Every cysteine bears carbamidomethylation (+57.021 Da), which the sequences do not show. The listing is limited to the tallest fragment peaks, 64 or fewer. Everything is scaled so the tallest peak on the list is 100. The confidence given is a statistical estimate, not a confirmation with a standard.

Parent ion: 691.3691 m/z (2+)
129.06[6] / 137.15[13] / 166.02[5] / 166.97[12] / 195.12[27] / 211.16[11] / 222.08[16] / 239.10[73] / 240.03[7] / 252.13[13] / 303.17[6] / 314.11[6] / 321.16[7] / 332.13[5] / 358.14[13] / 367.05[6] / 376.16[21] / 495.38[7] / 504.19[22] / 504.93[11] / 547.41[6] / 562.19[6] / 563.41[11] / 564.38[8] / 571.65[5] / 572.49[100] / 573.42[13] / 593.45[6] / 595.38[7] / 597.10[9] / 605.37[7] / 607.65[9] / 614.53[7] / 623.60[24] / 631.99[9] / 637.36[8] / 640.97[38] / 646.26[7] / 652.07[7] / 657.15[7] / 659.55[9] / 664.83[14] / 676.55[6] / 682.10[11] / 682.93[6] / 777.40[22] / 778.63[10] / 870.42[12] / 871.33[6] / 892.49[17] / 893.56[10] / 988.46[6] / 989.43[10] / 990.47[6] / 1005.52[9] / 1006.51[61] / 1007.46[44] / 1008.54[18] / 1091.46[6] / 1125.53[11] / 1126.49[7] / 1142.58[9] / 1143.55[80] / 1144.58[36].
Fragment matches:
ion	m/z
y2 +R[Label:13C(6)15N(4)]K[Label:13C(6)15N(2)]	321.16
y4 +LI	547.41
y5 +E	676.55
y6 +T	777.40
y7 +D	892.49
y8 +N	1006.51
y9 +H	1143.55
y9^2	572.49
y10^2 +H	640.97
b2 +TH	239.10
b3 +H	376.16
y1-H2O	137.15
y8-H2O	988.46
y8-NH3	989.43
y9-H2O	1125.53
y9-H2O^2	563.41
y10-H2O^2	631.99
b2-NH3	222.08
b3-H2O	358.14
a2	211.16
y7 13C	893.56
y8-NH3 13C	990.47
y8 13C	1007.46
y9 13C	1144.58
Sequence: THHNDTELIR[Label:13C(6)15N(4)]K[Label:13C(6)15N(2)] 0.99
Monoisotopic mass: 1380.7229 Da | Organism: Homo sapiens | Observed mass: 1380.724 Da | Order not shown by the fragments: R10-K11

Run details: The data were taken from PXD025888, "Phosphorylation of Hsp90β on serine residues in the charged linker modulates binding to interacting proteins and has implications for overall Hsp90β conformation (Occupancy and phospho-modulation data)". organism=Homo sapiens. What were the spectra measured on? Orbitrap Fusion. Fragment m/z values are accurate only to about 0.5.